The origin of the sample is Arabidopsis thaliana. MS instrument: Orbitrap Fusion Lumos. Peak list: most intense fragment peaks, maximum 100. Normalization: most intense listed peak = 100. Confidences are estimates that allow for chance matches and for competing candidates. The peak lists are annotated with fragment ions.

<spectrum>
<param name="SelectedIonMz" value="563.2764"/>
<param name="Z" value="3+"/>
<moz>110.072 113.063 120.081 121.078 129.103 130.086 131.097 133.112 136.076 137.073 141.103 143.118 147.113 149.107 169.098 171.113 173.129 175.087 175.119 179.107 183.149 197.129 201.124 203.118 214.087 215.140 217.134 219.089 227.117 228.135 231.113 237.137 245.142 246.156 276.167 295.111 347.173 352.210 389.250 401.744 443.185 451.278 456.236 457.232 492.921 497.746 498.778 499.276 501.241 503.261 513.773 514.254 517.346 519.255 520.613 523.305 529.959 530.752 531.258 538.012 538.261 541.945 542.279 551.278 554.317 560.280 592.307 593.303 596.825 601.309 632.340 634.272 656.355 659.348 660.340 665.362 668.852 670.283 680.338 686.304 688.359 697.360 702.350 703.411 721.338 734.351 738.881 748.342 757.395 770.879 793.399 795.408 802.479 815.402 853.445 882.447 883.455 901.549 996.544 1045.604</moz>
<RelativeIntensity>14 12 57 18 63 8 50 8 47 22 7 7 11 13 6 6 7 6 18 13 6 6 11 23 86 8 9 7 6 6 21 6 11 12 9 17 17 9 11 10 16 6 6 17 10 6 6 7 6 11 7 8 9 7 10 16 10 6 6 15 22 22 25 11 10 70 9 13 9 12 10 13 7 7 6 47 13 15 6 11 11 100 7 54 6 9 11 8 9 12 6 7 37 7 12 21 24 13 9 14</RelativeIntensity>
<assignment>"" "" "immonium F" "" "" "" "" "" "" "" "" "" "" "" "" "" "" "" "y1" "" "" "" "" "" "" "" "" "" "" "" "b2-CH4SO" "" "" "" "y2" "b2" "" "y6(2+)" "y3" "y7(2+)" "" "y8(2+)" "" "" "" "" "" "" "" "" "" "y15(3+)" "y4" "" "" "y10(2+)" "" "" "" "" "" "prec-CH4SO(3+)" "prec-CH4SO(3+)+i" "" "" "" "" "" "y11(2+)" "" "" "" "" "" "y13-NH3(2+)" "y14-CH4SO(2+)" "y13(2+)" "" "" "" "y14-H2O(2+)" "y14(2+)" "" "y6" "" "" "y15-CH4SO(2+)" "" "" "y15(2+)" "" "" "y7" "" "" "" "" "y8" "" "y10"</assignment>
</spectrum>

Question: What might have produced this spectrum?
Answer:
- FM(+15.99)GGSM(+15.99)GSVVGEKITR (0.99)